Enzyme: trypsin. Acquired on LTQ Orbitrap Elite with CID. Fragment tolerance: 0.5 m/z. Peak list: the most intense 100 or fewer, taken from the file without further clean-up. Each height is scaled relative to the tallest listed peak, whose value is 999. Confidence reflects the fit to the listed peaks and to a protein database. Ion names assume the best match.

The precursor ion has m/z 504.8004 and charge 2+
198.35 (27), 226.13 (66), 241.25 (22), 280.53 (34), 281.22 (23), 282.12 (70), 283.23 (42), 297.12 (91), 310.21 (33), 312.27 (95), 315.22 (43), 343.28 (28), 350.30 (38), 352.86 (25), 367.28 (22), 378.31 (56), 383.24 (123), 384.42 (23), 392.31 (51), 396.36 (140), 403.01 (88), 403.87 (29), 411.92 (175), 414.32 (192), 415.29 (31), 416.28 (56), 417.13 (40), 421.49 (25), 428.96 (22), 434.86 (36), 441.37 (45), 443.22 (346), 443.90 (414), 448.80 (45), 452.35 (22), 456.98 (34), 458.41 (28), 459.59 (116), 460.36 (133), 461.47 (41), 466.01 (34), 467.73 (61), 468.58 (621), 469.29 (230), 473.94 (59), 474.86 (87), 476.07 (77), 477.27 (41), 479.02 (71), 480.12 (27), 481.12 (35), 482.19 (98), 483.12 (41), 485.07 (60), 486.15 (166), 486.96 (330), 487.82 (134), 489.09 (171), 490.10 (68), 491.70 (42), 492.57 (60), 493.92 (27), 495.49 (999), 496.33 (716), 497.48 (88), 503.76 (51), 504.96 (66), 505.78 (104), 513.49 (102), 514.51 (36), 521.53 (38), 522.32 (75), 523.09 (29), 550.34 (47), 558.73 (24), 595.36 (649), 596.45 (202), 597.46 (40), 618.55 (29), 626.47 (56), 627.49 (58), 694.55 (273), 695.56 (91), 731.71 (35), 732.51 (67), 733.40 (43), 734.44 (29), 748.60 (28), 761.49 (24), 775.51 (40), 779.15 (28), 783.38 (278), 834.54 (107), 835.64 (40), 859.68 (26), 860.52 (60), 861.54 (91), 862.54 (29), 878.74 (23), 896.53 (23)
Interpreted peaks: 297.12 (b(3)-H2O+); 312.27 (y(2)+); 315.22 (b(3)+); 383.24 (y(3)+); 384.42 (y(3)+ M+1); 396.36 (b(4)-H2O+); 411.92 (y(7)++); 414.32 (b(4)+); 415.29 (b(4)+ M+1); 460.36 (y(8)-H2O++); 469.29 (y(8)++); 513.49 (b(5)+); 514.51 (b(5)+ M+1); 595.36 (y(5)+); 596.45 (y(5)+ M+1); 626.47 (b(6)+); 694.55 (y(6)+); 695.56 (y(6)+ M+1); 834.54 (b(8)+); 835.64 (b(8)+ M+1)
Best hit: ADKVVIAHR (almost certain, 99%)
Share of listed intensity explained: 28%
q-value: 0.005
Observed mass: 1007.586 Da
Residues whose order the peaks leave open: none